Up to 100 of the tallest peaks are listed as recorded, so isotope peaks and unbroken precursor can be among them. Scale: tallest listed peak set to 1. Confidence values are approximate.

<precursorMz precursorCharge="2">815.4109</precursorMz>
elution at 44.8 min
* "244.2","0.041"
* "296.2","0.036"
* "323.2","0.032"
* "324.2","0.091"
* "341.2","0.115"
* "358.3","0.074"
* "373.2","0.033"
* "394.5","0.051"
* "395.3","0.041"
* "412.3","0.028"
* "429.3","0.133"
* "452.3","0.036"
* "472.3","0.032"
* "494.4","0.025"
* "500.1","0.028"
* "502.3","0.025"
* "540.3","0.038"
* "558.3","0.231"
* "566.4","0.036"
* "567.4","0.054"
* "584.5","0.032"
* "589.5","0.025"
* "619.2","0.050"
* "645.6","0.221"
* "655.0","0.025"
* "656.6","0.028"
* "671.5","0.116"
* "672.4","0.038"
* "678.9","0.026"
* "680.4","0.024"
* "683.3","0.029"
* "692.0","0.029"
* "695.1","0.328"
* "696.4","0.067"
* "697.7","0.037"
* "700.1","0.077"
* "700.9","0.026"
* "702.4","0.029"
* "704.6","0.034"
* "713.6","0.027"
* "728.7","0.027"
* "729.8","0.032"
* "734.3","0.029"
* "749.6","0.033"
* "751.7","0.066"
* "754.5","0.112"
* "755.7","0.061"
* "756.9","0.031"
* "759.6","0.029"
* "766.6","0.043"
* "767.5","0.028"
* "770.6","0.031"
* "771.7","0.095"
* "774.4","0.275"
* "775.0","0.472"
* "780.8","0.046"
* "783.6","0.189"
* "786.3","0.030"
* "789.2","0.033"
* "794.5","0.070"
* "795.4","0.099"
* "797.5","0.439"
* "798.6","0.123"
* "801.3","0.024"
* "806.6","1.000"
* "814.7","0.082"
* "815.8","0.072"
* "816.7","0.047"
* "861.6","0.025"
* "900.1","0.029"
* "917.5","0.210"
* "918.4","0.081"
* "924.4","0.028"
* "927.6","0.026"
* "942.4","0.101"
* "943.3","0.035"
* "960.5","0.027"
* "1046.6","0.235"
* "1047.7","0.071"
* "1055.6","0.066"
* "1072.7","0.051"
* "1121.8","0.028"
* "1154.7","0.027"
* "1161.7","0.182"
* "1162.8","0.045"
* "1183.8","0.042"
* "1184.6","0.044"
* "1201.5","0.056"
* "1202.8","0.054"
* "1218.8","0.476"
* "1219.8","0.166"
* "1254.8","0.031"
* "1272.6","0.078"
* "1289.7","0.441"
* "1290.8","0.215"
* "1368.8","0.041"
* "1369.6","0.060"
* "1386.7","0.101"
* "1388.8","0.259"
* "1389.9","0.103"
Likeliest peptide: QLVAGDEVM(ox)IEANPK
Chance of being right: 99%
Alternatives: none in contention
Molecular formula: C69H116N18O25S; Monoisotopic mass: 1628.8080 Da; Error: -0.4 ppm; Intensity explained: 61%; Backbone bonds with an ion: 11 of 14; Taxon: Butyrivibrio fibrisolvens; Neutral mass: 1628.807 Da; Residues whose order the peaks leave open: Q1-L2, V8-M9, P14-K15
Peak annotations: y2 at 244.2 | b3-H2O at 323.2 | b3-NH3 at 324.2 | b3 or y3-NH3 at 341.2 | y3 at 358.3 | y4 at 429.3 | b5-NH3 at 452.3 | y5-H2O at 540.3 | y5 at 558.3 | b6-H2O at 566.4 | b6-NH3 at 567.4 | b6 at 584.5 | y12^2+ at 645.6 | y6 at 671.5 | y6 isotope at 672.4 | y13^2+ at 695.1 | b7-NH3 at 696.4 | b7 at 713.6 | b8-H2O at 794.5 | b8-NH3 at 795.4 | prec-H2O^2+ at 806.6 | y8 at 917.5 | y8 isotope at 918.4 | b9-NH3 at 942.4 | b9-NH3 isotope at 943.3 | y9 at 1046.6 | y9 isotope at 1047.7 | b10-NH3 at 1055.6 | b10 at 1072.7 | y10 at 1161.7 | y10 isotope at 1162.8 | b11-NH3 at 1184.6 | y11 at 1218.8 | y11 isotope at 1219.8 | b12-H2O at 1254.8 | y12 at 1289.7 | y12 isotope at 1290.8 | b13-H2O at 1368.8 | b13 at 1386.7 | y13 at 1388.8 | y13 isotope at 1389.9

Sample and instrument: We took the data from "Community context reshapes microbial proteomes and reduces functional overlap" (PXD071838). Protease for the digest: trypsin. Fragmentation by CID. Fragment tolerance: 0.5 m/z.